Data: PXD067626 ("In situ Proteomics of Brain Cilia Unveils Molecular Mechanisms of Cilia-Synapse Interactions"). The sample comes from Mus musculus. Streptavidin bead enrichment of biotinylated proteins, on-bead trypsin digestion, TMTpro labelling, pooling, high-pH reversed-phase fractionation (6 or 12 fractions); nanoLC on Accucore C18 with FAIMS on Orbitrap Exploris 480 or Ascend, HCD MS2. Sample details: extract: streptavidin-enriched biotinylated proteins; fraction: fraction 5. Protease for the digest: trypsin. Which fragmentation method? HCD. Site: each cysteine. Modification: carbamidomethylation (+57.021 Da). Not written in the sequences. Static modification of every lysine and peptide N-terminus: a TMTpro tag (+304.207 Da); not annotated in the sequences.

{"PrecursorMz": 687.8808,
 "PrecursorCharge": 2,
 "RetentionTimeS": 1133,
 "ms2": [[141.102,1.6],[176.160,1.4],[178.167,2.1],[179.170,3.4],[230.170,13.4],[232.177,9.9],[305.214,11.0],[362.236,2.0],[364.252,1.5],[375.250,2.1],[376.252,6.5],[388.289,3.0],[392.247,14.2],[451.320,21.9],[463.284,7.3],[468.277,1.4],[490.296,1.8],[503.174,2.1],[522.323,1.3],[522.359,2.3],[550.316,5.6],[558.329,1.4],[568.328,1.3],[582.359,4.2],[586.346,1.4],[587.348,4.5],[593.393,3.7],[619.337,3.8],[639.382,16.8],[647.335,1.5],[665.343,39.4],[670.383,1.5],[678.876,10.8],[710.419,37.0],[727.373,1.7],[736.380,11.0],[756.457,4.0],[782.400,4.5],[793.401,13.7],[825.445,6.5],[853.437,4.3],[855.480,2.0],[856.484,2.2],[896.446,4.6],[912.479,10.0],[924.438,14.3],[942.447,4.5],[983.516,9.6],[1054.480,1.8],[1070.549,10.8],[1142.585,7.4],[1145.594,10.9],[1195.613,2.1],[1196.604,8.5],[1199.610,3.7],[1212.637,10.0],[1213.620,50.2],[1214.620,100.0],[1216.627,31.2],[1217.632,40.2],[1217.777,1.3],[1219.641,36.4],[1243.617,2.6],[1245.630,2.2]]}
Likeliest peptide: SASDAGMK
Confidence in the match: 99%
Mods: only the fixed ones
Monoisotopic mass: 1373.7470 Da
Precursor mass error: +0.0 ppm
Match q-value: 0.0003
Residues the ladder does not order: none
What each peak is: {"y1": 451.320, "y2": 582.359, "y3": 639.382, "y4": 710.419, "y5": 825.445, "y6": 912.479, "y7": 983.516, "b1": 392.247, "b2": 463.284, "b3": 550.316, "b4": 665.343, "b5": 736.380, "b6": 793.401, "b7": 924.438, "b4-H2O": 647.335, "a1": 364.252, "a3": 522.323, "a7": 896.446, "parent-H2O++": 678.876, "cleaved tag": 305.214}